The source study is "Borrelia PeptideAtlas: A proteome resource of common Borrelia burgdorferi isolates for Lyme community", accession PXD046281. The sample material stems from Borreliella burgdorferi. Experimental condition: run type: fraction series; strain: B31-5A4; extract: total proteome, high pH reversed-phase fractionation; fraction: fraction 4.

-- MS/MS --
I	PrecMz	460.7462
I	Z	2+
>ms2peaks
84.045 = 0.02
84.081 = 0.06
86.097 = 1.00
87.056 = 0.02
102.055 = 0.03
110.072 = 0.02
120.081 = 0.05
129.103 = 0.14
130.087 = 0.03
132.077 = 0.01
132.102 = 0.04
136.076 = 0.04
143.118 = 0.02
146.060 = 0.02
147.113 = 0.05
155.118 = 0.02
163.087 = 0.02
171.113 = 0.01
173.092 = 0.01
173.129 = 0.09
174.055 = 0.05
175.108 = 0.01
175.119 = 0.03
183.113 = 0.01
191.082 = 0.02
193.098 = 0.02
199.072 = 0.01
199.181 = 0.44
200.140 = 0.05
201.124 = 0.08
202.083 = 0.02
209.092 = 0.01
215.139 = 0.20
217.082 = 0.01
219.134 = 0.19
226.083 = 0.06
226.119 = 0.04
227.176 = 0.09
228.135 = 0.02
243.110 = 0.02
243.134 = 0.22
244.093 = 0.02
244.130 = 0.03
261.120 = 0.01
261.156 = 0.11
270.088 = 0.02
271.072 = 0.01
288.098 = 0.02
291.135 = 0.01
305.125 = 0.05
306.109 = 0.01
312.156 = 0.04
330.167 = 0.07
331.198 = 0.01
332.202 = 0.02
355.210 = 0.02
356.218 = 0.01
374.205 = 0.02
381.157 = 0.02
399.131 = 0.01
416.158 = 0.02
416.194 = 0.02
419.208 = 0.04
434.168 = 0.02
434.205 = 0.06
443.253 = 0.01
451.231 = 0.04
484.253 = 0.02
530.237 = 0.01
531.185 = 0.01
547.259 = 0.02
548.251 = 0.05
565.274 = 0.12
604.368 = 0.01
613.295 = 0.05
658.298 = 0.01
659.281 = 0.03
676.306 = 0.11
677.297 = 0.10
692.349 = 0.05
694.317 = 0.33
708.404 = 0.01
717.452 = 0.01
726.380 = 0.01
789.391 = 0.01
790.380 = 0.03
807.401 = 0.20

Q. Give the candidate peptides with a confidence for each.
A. ILERM[Oxidation]DK
Certainty: confident

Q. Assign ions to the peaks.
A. 84.045 Imm-E-H2O, 84.081 Imm-K-NH3, 86.097 Imm-L/I, 102.055 Imm-E, 129.103 y1-H2O, 130.087 y1-NH3, 147.113 y1, 199.181 a2, 215.139 internal LE-CO, 227.176 b2, 243.134 internal LE, 244.130 y2-H2O, 356.218 b3, 547.259 y4-H2O, 548.251 y4-NH3, 565.274 y4, 676.306 y5-H2O, 677.297 y5-NH3, 694.317 y5, 789.391 y6-H2O, 790.380 y6-NH3, 807.401 y6

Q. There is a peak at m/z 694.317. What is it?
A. m/z 694.317 represents y5, namely the last 5 residues (ERMDK), charge 1+.

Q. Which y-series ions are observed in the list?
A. y1, y4, y5 and y6.

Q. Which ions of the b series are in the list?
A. b2 and b3.

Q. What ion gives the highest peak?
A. m/z 86.097 is due to Imm-L/I, that is, the immonium ion of leucine or isoleucine.